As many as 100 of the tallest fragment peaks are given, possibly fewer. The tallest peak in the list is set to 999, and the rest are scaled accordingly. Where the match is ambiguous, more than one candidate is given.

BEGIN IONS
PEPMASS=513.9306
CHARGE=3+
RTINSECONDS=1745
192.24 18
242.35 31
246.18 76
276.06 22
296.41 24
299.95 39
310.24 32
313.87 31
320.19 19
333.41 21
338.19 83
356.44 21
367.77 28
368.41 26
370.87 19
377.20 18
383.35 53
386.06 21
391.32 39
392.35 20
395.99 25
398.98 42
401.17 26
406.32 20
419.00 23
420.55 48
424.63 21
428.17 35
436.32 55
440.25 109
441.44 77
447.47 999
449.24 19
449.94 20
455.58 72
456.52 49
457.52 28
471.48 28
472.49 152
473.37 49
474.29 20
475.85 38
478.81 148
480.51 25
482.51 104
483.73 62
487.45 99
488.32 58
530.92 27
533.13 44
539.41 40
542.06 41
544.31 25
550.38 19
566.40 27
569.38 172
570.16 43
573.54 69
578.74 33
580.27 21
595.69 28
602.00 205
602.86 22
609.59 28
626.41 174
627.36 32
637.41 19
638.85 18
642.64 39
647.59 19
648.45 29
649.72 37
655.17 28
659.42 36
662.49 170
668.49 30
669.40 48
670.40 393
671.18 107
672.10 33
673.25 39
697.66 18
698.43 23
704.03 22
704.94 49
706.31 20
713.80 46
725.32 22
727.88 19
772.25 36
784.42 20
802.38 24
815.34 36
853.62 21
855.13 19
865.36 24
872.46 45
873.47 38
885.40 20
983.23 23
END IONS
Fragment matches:
- y2 +AR, 246.18
- y3 +H[Carbamidomethyl], 440.25
- y4 +V, 539.41
- y5 +S, 626.41
- y8 +GAV, 853.62
- y11++ +YEG, 602.00
- y12++ +H, 670.40
- y12+++, 447.47
- b3 +TVH, 338.19
- b8, 815.34
- a3, 310.24
- y5 isotope, 627.36
Call: TVHYEGGAVSVH[Carbamidomethyl]AR (more likely than not) / TVHYE[Carbamidomethyl]GGAVSVHAR (less likely)
Same sequence; the site is what is uncertain.

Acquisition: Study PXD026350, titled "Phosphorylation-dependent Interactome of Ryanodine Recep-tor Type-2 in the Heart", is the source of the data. The sample was obtained from Mus musculus. The study maps proteins that bind the cardiac ryanodine receptor RyR2 in mouse ventricles and asks how phosphorylation at serine 2814 changes these interactions. Wild-type ventricular lysates were pulled down with anti-RyR2 antibody, IgG isotype control or beads only. Parallel anti-RyR2 pull-downs were done from wild-type, S2814A (non-phosphorylatable) and S2814D (phosphomimetic) knock-in mice. The sample: material: heart ventricle lysate. Digestion was done with trypsin. Precursors were fragmented using CID; instrument: LTQ Orbitrap Discovery. MS2 resolution: low (0.5 m/z tolerance).